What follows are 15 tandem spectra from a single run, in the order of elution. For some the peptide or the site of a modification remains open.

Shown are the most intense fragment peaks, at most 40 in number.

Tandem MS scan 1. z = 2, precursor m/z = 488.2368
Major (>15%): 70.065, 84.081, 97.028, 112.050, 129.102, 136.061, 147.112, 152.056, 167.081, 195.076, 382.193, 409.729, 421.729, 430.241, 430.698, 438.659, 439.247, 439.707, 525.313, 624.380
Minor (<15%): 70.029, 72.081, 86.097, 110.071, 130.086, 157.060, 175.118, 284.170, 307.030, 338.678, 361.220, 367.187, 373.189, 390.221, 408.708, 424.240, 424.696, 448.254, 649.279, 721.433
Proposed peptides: {"SS[Phospho]PVLQHK": "55%", "S[Phospho]SPVLQHK": "45%"}
Peak annotations, taking the likeliest candidate: 70.065 = immonium P, 72.081 = immonium V, 84.081 = immonium K-NH3, 86.097 = immonium L/I, 110.071 = immonium H, 129.102 = y(1)-H2O, 130.086 = y(1)-NH3, 147.112 = y(1), 157.060 = b(2)-H3PO4, 284.170 = y(2), 361.220 = y(6)^2+, 439.247 = precursor-H3PO4^2+, 525.313 = y(4), 624.380 = y(5), 721.433 = y(6)

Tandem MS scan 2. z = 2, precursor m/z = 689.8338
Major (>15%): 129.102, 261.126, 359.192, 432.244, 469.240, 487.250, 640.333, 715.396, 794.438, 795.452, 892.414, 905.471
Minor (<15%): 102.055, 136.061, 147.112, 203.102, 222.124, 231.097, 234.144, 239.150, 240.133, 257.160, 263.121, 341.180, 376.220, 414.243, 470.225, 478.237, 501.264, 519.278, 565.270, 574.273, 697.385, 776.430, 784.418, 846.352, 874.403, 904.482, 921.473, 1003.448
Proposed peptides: {"TEKQPPVS[Phospho]PTSK": "99%"}
Monoisotopic mass: 1377.6541 Da; Precursor error: -0.8 ppm; Bonds covered: 7 of 11; Residues whose order the peaks leave open: T1-E2, V7-S8, P9-T10
Peak annotations: 102.055 = immonium E, 129.102 = y(1)-H2O, 147.112 = y(1), 203.102 = a(2), 231.097 = b(2), 234.144 = y(2), 257.160 = internal-KQ, 341.180 = b(6)^2+, 359.192 = b(3), 432.244 = y(4), 469.240 = b(4)-H2O, 470.225 = b(4)-NH3, 487.250 = b(4), 501.264 = y(5)-H3PO4, 697.385 = y(7)-H3PO4, 794.438 = y(8)-H3PO4, 874.403 = y(8)-H2O, 892.414 = y(8), 1003.448 = y(9)-NH3

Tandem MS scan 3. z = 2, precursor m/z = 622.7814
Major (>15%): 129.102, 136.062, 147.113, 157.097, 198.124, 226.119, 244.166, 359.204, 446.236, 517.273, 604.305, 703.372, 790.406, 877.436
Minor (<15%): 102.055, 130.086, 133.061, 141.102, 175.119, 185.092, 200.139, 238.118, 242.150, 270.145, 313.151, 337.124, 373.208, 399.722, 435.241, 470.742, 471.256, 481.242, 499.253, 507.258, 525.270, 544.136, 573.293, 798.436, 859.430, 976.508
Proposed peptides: {"TS[Phospho]VSSVSASPSR": "85%", "T[Phospho]SVSSVSASPSR": "15%"}
Monoisotopic mass: 1243.5446 Da; Precursor error: +3.0 ppm; Bonds covered: 9 of 11; Residues whose order the peaks leave open: T1-S2, P10-S11
Peak annotations, taking the likeliest candidate: 157.097 = internal-SP-CO, 175.119 = y(1), 185.092 = internal-SP, 270.145 = b(3)-H3PO4, 359.204 = y(3), 373.208 = internal-VSSV, 446.236 = y(4), 517.273 = y(5), 604.305 = y(6), 703.372 = y(7), 790.406 = y(8), 859.430 = y(9)-H2O, 877.436 = y(9), 976.508 = y(10)

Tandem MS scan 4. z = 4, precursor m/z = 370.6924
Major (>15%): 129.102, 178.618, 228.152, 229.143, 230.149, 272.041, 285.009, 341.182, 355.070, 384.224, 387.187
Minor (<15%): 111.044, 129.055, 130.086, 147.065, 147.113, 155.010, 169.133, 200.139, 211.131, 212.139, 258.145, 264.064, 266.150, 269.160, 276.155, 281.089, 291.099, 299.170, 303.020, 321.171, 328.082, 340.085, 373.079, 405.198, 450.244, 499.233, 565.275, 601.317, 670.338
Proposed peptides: {"AKSPVTKS[Phospho]PVEEK": "90%", "AKSPVT[Phospho]KSPVEEK": "10%"}
Monoisotopic mass: 1478.7382 Da; Precursor error: +1.6 ppm; Bonds covered: 7 of 12; Residues whose order the peaks leave open: A1-K2, S3-P4, T6-S8, P9-V10
Peak annotations, taking the likeliest candidate: 129.102 = y(1)-H2O, 130.086 = y(1)-NH3, 147.113 = y(1), 200.139 = b(2), 258.145 = y(2)-H2O, 269.160 = b(3)-H2O, 276.155 = y(2), 384.224 = b(4), 387.187 = y(3)-H2O, 405.198 = y(3), 450.244 = y(8)-H3PO4^2+, 499.233 = y(8)^2+, 601.317 = y(5), 670.338 = y(6)-H3PO4

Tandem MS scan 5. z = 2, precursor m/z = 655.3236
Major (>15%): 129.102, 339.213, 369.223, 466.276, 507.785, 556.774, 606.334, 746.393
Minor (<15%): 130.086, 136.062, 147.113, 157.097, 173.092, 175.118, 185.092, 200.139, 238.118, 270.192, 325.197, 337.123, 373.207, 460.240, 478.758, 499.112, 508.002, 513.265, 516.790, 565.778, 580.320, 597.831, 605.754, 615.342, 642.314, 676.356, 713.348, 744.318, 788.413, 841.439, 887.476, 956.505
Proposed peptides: {"APRPSAPS[Phospho]PPPR": "90%"}
Monoisotopic mass: 1308.6340 Da; Precursor error: -1.0 ppm; Bonds covered: 5 of 11; Species: Macaca mulatta; Residues whose order the peaks leave open: A1-R3, P4-A6, P7-S8
Peak annotations: 157.097 = internal-PS-CO, 175.118 = y(1), 185.092 = internal-PS, 325.197 = b(3), 369.223 = y(3), 466.276 = y(4), 580.320 = b(6), 606.334 = precursor-H3PO4^2+, 746.393 = b(8)-H3PO4, 887.476 = y(9)-H3PO4

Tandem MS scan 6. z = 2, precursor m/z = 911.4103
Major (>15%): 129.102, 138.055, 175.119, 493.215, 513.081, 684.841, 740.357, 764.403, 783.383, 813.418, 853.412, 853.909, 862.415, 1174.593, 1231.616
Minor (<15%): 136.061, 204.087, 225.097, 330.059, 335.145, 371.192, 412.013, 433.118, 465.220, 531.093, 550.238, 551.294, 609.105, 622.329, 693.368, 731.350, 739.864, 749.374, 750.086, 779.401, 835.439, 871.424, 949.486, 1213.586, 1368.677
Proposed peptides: {"TGS[Phospho]QHGPQNAAAATFQR": "65%", "T[Phospho]GSQHGPQNAAAATFQR": "25%"}
Peak annotations, taking the likeliest candidate: 175.119 = y(1), 493.215 = b(5)-H3PO4, 550.238 = b(6)-H3PO4, 551.294 = y(4), 622.329 = y(5), 684.841 = y(13)^2+, 693.368 = y(6), 739.864 = y(14)-H2O^2+, 740.357 = y(14)-NH3^2+, 764.403 = y(7), 783.383 = y(15)-H3PO4^2+, 835.439 = y(8), 862.415 = precursor-H3PO4^2+, 949.486 = y(9), 1174.593 = y(11), 1231.616 = y(12), 1368.677 = y(13)

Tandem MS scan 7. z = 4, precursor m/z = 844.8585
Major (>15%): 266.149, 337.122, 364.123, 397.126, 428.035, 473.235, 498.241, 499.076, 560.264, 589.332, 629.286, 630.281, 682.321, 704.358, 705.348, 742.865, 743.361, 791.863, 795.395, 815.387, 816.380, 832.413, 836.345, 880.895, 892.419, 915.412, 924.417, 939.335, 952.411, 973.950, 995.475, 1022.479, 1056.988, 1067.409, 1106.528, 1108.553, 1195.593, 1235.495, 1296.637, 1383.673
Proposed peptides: {"SEKQSS[Phospho]PDQVS[Phospho]PVSEM[Oxidation]TSTSLYQDKQEGK": "95%"}
Monoisotopic mass: 3375.4103 Da; Precursor error: -1.6 ppm; Bonds covered: 18 of 28; Residues whose order the peaks leave open: S1-Q4, S6-D8, V10-S11, K25-K29
Peak annotations: 364.123 = internal-VS[Phospho]P, 473.235 = b(4), 498.241 = y(8)^2+, 560.264 = b(5), 589.332 = y(5), 629.286 = b(6)-H3PO4, 704.358 = y(6), 742.865 = y(13)^2+, 743.361 = y(13)^2+ iso1, 815.387 = y(7)-NH3, 816.380 = y(14)^2+, 832.413 = y(7), 880.895 = y(15)^2+, 892.419 = y(16)-CH4SO^2+, 915.412 = y(16)-H2O^2+, 924.417 = y(16)^2+, 939.335 = b(8), 973.950 = y(17)^2+, 995.475 = y(8), 1022.479 = y(18)^2+, 1056.988 = y(19)-H3PO4^2+, 1067.409 = b(9), 1106.528 = y(20)-H3PO4^2+, 1108.553 = y(9), 1195.593 = y(10), 1235.495 = b(11)-H3PO4, 1296.637 = y(11), 1383.673 = y(12)

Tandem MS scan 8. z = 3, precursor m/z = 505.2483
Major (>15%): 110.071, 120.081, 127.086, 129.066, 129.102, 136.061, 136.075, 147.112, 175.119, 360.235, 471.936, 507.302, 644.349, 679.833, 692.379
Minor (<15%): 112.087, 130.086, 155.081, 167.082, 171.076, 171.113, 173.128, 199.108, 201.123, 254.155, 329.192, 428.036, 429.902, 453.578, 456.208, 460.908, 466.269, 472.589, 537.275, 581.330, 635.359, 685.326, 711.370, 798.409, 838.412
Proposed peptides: {"GAGS[Phospho]IREAGGAFGKR": "99%"}
Monoisotopic mass: 1512.7198 Da; Precursor error: +2.1 ppm; Bonds covered: 7 of 14; Residues whose order the peaks leave open: G1-A2, G3-S4, I5-A8, G10-A11, G13-K14
Peak annotations: 112.087 = immonium R-NH3, 120.081 = immonium F, 129.066 = b(2), 175.119 = y(1), 254.155 = y(4)^2+, 360.235 = y(3), 472.589 = precursor-H3PO4^3+, 507.302 = y(4), 581.330 = y(11)^2+, 635.359 = y(6), 644.349 = y(13)-H3PO4^2+, 692.379 = y(7), 838.412 = b(10)-H3PO4

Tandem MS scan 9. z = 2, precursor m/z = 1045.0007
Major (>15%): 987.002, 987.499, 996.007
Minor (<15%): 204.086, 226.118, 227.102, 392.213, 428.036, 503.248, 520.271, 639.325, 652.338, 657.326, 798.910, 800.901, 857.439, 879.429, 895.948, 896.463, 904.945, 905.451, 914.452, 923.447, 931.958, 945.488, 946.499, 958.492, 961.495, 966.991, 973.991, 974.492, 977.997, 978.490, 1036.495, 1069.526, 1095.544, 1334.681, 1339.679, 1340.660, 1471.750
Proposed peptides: {"S[Phospho]LPDRTPFHTSLHQGTSK": "95%"}
Monoisotopic mass: 2087.9790 Da; Precursor error: +3.8 ppm; Bonds covered: 10 of 17; Residues whose order the peaks leave open: P3-D4, R5-T6, P7-F8, S11-L12, G15-K18
Peak annotations: 392.213 = y(4), 503.248 = y(5)-NH3, 520.271 = y(5), 639.325 = y(6)-H2O, 652.338 = b(6)-H3PO4, 657.326 = y(6), 798.910 = y(14)^2+, 857.439 = y(8), 879.429 = b(16)-H3PO4^2+, 895.948 = y(16)-H2O^2+, 896.463 = b(8)-H3PO4, 904.945 = y(16)^2+, 905.451 = y(16)^2+ iso1, 958.492 = y(9), 961.495 = y(17)^2+, 996.007 = precursor-H3PO4^2+, 1036.495 = precursor-NH3^2+, 1095.544 = y(10), 1334.681 = b(12)-H3PO4, 1339.679 = y(12), 1471.750 = b(13)-H3PO4

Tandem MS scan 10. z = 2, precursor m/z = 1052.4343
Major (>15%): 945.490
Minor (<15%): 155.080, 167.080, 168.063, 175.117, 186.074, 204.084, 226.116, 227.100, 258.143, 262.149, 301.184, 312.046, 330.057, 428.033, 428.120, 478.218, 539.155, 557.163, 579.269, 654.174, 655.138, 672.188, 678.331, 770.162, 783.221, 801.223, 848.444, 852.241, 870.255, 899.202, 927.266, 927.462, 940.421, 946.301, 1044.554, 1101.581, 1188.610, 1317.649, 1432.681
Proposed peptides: {"C[Carbamidomethyl]TGS[Phospho]GEDESGVPGLVTSESR": "75%", "C[Carbamidomethyl]T[Phospho]GSGEDESGVPGLVTSESR": "25%"}
Peak annotations, taking the likeliest candidate: 155.080 = internal-PG, 175.117 = y(1), 262.149 = y(2), 478.218 = y(4), 579.269 = y(5), 678.331 = y(6), 848.444 = y(8), 945.490 = y(9), 1044.554 = y(10), 1101.581 = y(11), 1188.610 = y(12), 1317.649 = y(13), 1432.681 = y(14)

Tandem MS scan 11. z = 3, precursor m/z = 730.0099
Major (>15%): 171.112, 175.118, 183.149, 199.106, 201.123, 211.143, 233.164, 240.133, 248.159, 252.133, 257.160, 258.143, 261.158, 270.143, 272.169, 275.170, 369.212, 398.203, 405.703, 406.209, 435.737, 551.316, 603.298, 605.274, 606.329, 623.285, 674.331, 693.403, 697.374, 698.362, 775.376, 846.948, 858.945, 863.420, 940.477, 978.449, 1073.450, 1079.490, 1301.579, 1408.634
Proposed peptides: {"LPTAVSLYS[Phospho]PTDEQSIMQK": "95%"}
Monoisotopic mass: 2187.0171 Da; Precursor error: -4.2 ppm; Bonds covered: 7 of 18; Residues whose order the peaks leave open: L1-P2, T3-P10, E13-Q14, S15-I16, Q18-K19
Peak annotations: 183.149 = a(2), 211.143 = b(2), 252.133 = internal-PTA-H2O, 257.160 = y(2)-H2O, 258.143 = y(2)-NH3, 270.143 = internal-PTA, 275.170 = y(2), 369.212 = internal-PTAV, 406.209 = y(3), 551.316 = b(6)-H2O, 606.329 = y(5), 623.285 = y(11)-H3PO4^2+, 863.420 = y(7), 978.449 = y(8), 1079.490 = y(9), 1408.634 = y(12)-H3PO4

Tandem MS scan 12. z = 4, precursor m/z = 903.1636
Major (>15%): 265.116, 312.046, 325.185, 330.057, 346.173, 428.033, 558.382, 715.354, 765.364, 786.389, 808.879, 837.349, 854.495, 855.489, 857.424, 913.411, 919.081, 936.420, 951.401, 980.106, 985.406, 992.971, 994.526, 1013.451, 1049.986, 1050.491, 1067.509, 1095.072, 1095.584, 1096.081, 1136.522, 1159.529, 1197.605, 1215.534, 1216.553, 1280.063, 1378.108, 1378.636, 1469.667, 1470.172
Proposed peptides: {"YTVPLPSPVQDSENLS[Phospho]GESGSFYEGTDDKVRR": "85%"}
Monoisotopic mass: 3608.6308 Da; Precursor error: -1.5 ppm; Bonds covered: 9 of 31; Residues whose order the peaks leave open: Y1-T2, V3-P4, L5-S7, V9-D11, S12-L15, S16-E18, G20-D28, K29-R32
Peak annotations: 265.116 = b(2), 325.185 = internal-PVQ, 346.173 = b(3)-H2O, 558.382 = y(4), 765.364 = y(13)^2+, 808.879 = y(14)^2+, 919.081 = y(24)^3+, 936.420 = y(17)-H3PO4^2+, 951.401 = y(25)^3+, 985.406 = y(17)^2+, 992.971 = y(18)-H3PO4^2+, 1049.986 = y(19)-H3PO4^2+, 1050.491 = y(28)^3+, 1197.605 = b(11), 1215.534 = y(22)-H3PO4^2+, 1378.108 = y(24)^2+, 1469.667 = y(27)-H3PO4^2+, 1470.172 = y(27)-H3PO4^2+ iso1

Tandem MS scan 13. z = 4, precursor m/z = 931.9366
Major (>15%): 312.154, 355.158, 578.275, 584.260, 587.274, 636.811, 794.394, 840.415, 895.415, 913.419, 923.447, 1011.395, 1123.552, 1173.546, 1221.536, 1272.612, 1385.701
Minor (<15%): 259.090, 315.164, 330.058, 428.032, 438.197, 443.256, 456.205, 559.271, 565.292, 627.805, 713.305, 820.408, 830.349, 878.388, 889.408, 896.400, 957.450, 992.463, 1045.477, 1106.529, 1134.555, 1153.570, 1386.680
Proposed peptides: {"VGGTKPAGGDFGEVLNSAANASATTTEPLPEQTQES[Phospho]L": "55%", "VGGTKPAGGDFGEVLNSAANASATTTEPLPEQT[Phospho]QESL": "30%"}
Peak annotations, taking the likeliest candidate: 315.164 = b(4), 355.158 = internal-PEQ, 443.256 = b(5), 456.205 = internal-PEQT, 559.271 = y(5)-H3PO4, 565.292 = internal-PLPEQ, 578.275 = b(13)-H2O^2+, 584.260 = internal-PEQTQ, 587.274 = b(13)^2+, 627.805 = b(14)-H2O^2+, 636.811 = b(14)^2+, 713.305 = internal-PEQTQE, 820.408 = b(18)-H2O^2+, 840.415 = b(10), 913.419 = y(8)-H3PO4, 992.463 = b(22)-NH3^2+, 1011.395 = y(8), 1123.552 = y(10)-H3PO4, 1173.546 = b(13), 1221.536 = y(10), 1272.612 = b(14), 1385.701 = b(15)

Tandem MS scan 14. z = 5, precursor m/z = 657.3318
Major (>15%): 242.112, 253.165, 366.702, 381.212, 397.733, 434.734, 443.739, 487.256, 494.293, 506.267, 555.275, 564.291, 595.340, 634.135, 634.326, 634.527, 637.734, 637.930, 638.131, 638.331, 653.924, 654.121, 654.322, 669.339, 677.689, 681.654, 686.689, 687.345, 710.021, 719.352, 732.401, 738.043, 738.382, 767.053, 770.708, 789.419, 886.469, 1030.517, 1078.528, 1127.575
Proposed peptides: {"LRPTRTS[Phospho]SESIYSRPGSSIPGSPGHTIYAK": "25%", "LRPT[Phospho]RTSSESIYSRPGSSIPGSPGHTIYAK": "10%", "LRPTRT[Phospho]SSESIYSRPGSSIPGSPGHTIYAK": "10%", "LRPTRTSSES[Phospho]IYSRPGSSIPGSPGHTIYAK": "10%"}
Peak annotations, taking the likeliest candidate: 242.112 = internal-PGS, 253.165 = b(2)-NH3, 366.702 = y(6)^2+, 381.212 = y(3), 397.733 = b(7)-H3PO4^2+, 434.734 = y(8)-H2O^2+, 443.739 = y(8)^2+, 487.256 = y(9)^2+, 494.293 = y(4), 506.267 = internal-PGHTI, 564.291 = y(11)^2+, 595.340 = y(5), 637.734 = precursor-H3PO4^5+, 637.930 = precursor-H3PO4^5+ iso1, 638.131 = precursor-H3PO4^5+ iso2, 638.331 = precursor-H3PO4^5+ iso3, 653.924 = precursor-NH3^5+, 654.121 = precursor-NH3^5+ iso1, 654.322 = precursor-NH3^5+ iso2, 681.654 = b(18)^3+, 719.352 = b(19)^3+, 732.401 = y(6), 770.708 = b(21)^3+, 789.419 = y(7), 886.469 = y(8), 1030.517 = y(10), 1078.528 = b(19)^2+, 1127.575 = y(11)

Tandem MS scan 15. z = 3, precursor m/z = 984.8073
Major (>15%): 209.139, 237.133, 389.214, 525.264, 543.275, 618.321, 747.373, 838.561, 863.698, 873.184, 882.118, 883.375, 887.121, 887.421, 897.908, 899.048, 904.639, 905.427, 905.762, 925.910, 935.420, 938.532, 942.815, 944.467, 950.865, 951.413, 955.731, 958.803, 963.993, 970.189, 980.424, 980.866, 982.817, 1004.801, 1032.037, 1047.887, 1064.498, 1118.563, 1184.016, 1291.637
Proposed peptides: {"AGTEALPDGLS[Phospho]VEDILNLLGM[Oxidation]ESAANQK": "80%", "AGT[Phospho]EALPDGLSVEDILNLLGM[Oxidation]ESAANQK": "10%"}
Peak annotations, taking the likeliest candidate: 389.214 = y(3), 525.264 = b(6)-H2O, 543.275 = b(6), 618.321 = y(6), 747.373 = y(7), 887.421 = y(9)-CH4SO, 951.413 = y(9), 1064.498 = y(10), 1291.637 = y(12)

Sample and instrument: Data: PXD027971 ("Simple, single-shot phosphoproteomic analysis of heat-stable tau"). Organisms in this study: Macaca mulatta and Rattus norvegicus. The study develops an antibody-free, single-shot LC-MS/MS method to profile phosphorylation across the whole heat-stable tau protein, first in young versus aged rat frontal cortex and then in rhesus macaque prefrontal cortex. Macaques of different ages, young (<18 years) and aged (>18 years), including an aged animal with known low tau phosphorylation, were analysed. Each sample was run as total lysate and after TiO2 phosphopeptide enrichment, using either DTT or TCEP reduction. Heat-stable (boiled, high salt, beta-mercaptoethanol) brain lysate; DTT or TCEP reduction, iodoacetamide alkylation, trypsin digestion, C18 desalting; total or TiO2-enriched phosphopeptides; nanoAcquity C18 140 min gradient, Q Exactive Plus, top-20 DDA HCD. Recorded for this sample: material: dorsolateral prefrontal cortex; time: 28.6 years of age; age group: aged; extract: heat-stable fraction, TiO2 phosphopeptide enrichment. Proteolysis was carried out with trypsin.